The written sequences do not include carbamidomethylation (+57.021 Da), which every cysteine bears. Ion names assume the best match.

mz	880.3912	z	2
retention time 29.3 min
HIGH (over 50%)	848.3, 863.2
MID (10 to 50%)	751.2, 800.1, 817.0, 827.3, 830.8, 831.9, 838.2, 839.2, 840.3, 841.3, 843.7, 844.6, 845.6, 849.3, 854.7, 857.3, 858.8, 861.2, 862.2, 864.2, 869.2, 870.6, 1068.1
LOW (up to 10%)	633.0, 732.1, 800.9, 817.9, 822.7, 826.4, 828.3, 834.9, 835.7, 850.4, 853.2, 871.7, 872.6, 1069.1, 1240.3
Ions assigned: 633.0 = y(5), 732.1 = y(6) +V
Leading candidate: VCM[Oxidation]LGDAQHVEEAER, probability 90%
PTMs: oxidation on M3
Mass error: +0.8 ppm
Observed mass: 1758.768 Da
Residues whose order the peaks leave open: V1-H9, E11-R15

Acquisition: Cleavage enzyme: trypsin. Fragmentation was carried out by CID. MS2 resolution: low (0.5 m/z tolerance).